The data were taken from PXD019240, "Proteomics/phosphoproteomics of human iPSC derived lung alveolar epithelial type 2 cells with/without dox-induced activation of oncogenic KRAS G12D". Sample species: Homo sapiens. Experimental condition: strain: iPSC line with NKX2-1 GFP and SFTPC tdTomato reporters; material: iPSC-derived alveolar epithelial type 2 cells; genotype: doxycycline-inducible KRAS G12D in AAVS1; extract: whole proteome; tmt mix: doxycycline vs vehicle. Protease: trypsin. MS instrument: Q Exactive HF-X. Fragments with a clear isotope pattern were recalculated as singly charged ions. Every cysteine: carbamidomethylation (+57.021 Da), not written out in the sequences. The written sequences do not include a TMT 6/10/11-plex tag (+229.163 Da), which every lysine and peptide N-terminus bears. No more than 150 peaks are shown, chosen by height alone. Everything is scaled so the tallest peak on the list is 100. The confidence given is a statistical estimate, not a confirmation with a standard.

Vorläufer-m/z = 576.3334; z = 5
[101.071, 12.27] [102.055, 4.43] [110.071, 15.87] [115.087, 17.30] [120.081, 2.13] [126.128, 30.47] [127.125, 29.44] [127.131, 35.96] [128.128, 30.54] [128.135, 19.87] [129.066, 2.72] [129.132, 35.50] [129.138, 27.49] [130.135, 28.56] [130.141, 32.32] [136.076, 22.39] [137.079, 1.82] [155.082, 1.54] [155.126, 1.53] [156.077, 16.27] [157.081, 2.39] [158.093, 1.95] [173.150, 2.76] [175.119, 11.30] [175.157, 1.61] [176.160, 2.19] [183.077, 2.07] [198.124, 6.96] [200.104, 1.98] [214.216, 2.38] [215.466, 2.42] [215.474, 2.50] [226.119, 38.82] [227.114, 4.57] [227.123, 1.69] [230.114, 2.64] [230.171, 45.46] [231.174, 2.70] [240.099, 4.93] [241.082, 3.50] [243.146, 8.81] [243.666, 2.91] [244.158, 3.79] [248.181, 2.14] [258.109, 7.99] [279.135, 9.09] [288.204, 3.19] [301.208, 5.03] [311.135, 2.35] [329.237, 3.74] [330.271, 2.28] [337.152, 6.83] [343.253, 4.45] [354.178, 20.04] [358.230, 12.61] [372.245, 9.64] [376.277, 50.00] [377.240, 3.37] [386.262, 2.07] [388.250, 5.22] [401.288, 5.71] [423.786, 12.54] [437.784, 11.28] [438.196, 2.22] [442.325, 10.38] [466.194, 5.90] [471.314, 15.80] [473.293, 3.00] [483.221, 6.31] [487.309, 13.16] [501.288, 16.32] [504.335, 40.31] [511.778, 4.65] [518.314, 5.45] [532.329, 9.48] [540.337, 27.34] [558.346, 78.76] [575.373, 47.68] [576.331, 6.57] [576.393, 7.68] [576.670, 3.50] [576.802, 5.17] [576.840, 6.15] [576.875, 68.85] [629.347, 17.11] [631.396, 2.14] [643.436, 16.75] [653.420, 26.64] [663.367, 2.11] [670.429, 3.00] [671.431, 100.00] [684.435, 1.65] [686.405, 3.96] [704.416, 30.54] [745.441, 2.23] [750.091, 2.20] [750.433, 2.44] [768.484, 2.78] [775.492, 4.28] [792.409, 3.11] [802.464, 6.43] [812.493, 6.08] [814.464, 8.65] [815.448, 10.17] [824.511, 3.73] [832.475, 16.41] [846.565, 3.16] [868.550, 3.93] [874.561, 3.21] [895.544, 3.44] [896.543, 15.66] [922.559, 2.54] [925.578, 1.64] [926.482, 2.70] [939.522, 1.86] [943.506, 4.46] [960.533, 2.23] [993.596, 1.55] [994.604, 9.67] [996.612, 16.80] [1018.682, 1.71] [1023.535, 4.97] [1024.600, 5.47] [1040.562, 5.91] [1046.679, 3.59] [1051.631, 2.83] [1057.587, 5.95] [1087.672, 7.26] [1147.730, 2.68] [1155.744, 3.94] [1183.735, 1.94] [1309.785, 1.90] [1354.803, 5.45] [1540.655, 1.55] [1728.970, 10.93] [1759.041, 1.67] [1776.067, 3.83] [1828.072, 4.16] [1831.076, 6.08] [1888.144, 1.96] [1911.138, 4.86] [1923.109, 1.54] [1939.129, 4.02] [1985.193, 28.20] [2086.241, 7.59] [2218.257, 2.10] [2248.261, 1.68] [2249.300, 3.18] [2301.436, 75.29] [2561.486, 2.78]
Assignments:
- y1 +R, 175.119
- y2 +L, 288.204
- y3 +L, 401.288
- y4 +M, 532.329
- y5 +V, 631.396
- y6 +N, 745.441
- y7 +G, 802.464
- y8 +H, 939.522
- y12, 1888.144
- y13 +P, 1985.193
- y14 +T, 2086.241
- y15 +Y, 2249.300
- b1 +A, 301.208
- b2 +A, 372.245
- b3 +E, 501.288
- b4 +Q, 629.347
- b5 +Y, 792.409
- b10, 1776.067
- b11 +Y, 1939.129
- y1-NH3, 158.093
- b10-NH3, 1759.041
- a3, 473.293
- a11, 1911.138
- precursor^5, 576.331
- imm Q, 101.071
- imm E, 102.055
- imm H, 110.071
- imm Y, 136.076
- whole tag, 230.171
- reporter ion, 126.128
- reporter ion, 127.125
- reporter ion, 127.131
- reporter ion, 128.128
- reporter ion, 128.135
- reporter ion, 129.132
- reporter ion, 129.138
- reporter ion, 130.135
- reporter ion, 130.141
- imm Y isotope, 137.079
- whole tag isotope, 231.174
Possible identities:
#1 AAEQYTPKAKYHGNVMLLR (prob. 90%)
Formula: C122[13C]12H216N31[15N]3O33S
Explained intensity: 32%
Bond coverage: 16 of 18
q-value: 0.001
From protein: Fatty acid synthase (FASN, P49327)
Precursor neutral mass: 2876.631 Da